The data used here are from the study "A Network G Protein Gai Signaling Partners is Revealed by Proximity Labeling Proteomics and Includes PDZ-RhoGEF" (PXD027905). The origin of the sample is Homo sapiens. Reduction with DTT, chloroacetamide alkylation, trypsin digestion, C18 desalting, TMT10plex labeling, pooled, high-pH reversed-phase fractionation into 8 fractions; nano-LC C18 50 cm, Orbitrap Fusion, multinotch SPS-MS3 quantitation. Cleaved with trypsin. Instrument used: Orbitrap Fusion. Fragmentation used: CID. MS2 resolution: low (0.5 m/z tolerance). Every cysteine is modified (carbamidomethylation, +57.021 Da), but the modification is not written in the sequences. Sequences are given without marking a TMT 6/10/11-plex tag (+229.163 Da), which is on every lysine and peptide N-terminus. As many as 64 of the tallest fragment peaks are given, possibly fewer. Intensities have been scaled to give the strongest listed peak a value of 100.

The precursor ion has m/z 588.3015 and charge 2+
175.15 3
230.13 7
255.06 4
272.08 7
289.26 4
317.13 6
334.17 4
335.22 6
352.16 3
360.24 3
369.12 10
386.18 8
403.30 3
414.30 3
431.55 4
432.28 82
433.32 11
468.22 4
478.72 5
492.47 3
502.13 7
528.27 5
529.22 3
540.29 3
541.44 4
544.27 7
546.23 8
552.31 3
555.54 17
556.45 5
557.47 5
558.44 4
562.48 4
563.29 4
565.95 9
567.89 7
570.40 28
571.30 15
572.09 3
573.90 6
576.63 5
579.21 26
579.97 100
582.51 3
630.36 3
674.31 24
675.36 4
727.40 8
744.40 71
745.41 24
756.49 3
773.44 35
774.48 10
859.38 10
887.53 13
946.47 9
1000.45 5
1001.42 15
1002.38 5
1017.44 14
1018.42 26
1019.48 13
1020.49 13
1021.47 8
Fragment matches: y1 (175.15) | y3 (403.30) | y5 (630.36) | y6 (744.40) | y7 (859.38) | b1 (317.13) | b2 (432.28) | b3 (546.23) | b4 (674.31) | b5 (773.44) | b6 (887.53) | b7 (1001.42) | y2-NH3 (272.08) | y3-NH3 (386.18) | y6-NH3 (727.40) | b2-H2O (414.30) | b3-H2O (528.27) | p-H2O 2+ (579.21) | b2 isotope (433.32) | b4 isotope (675.36) | y6 isotope (745.41) | b5 isotope (774.48) | b7 isotope (1002.38)
Candidates, best first:
* SDNQVNNR	firm
Modified residues: only the fixed ones; Molecular formula: C43[13C]4H79N16[15N]O18; Theoretical neutral mass: 1174.5894 Da; Error: -0.8 ppm; Bonds covered: 7 of 7